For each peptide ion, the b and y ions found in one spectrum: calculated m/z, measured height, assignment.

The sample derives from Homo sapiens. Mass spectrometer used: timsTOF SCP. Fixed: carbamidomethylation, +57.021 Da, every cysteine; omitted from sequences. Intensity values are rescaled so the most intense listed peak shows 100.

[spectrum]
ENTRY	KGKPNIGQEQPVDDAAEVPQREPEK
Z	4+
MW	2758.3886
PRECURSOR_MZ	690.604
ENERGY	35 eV
m/z (Th);RA;Annotation
491.769;47;y(8)++
540.793;70;b(10)++
638.398;18;b(6)
742.355;100;y(13)++
786.410;42;y(6)
791.889;80;y(14)++
840.415;62;y(15)++
883.463;33;y(7)
982.532;40;y(8)
1577.792;7;b(15)

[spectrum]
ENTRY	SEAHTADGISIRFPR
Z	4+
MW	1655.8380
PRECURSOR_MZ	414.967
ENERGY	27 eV
m/z (Th);RA;Annotation
272.172;40;y(2)
388.232;19;y(6)++
419.240;32;y(3)
425.178;48;b(4)
473.285;71;y(8)++
526.226;35;b(5)
530.799;35;y(9)++
566.317;71;y(10)++
575.341;25;y(4)
616.841;100;y(11)++
685.370;46;y(12)++
775.457;8;y(6)
1060.590;4;y(9)

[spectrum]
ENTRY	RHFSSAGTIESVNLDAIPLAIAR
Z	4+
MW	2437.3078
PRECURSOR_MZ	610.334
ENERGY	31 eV
m/z (Th);RA;Annotation
430.277;32;y(4)
441.236;35;b(3)
528.268;39;b(4)
543.361;32;y(5)
640.414;75;y(6)
686.337;15;b(6)
693.842;46;b(13)++
750.384;42;b(14)++
753.498;24;y(7)
807.897;100;b(15)++
844.406;28;b(8)
957.490;27;b(9)

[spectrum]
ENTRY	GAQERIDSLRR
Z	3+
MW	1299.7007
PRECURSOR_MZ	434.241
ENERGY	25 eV
m/z (Th);RA;Annotation
266.172;100;y(4)++
458.278;79;y(7)++
542.268;50;b(5)
563.802;90;b(10)++
586.828;74;y(9)++
622.347;67;y(10)++
646.363;54;y(5)
655.352;32;b(6)
770.379;55;b(7)

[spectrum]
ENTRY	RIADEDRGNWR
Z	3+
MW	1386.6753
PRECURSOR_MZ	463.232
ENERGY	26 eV
m/z (Th);RA;Annotation
266.635;39;y(4)++
270.192;29;b(2)
341.230;18;b(3)
344.686;34;y(5)++
361.198;31;y(2)
402.199;50;y(6)++
428.717;37;b(7)++
456.257;75;b(4)
457.228;48;b(8)++
466.720;100;y(7)++
514.249;15;b(9)++
524.234;41;y(8)++
532.263;31;y(4)
559.752;36;y(9)++
585.299;53;b(5)
607.289;21;b(10)++
616.294;52;y(10)++
700.326;50;b(6)